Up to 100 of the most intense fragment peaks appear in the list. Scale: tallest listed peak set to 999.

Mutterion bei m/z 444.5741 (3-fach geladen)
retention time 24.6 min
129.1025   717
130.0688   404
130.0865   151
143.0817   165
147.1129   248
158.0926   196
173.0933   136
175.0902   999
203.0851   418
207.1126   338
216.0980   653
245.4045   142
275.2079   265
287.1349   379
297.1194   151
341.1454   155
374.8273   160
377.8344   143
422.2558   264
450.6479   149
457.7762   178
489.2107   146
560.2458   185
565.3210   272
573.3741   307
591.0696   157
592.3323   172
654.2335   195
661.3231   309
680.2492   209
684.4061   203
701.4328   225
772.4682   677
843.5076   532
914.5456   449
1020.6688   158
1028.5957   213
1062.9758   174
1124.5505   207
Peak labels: 147.1129: y1 +K, 275.2079: y2 +K, 573.3741: y5 +NAI, 701.4328: y6 +Q, 772.4682: y7 +A, 843.5076: y8 +A, 422.2558: y8++, 914.5456: y9 +A, 457.7762: y9++, 1028.5957: y10 +N, 565.3210: y11++ +T, 203.0851: b2 +MA, 489.2107: b5 +TNA, 560.2458: b6 +A, 129.1025: y1-H2O, 130.0865: y1-NH3, 684.4061: y6-NH3, 592.3323: y12-NH3++, 175.0902: a2, 143.0817: int AA, 173.0933: int AT, 216.0980: int TN, 287.1349: int ATN
Possible sequences:
1. MATNAAAQNAIKK - 99%
PTMs: none
Formula: C55H98N18O18S
Theoretical neutral mass: 1330.7027 Da
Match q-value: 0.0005
Protein match: Talin-1 (TLN1, Q9Y490)

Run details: The sample was obtained from Homo sapiens. Sample conditions: strain: HEK293T; material: cells; extract: in-gel tryptic digest of gel slices. Digestion protease: trypsin. Run on Orbitrap Fusion, fragmented with HCD.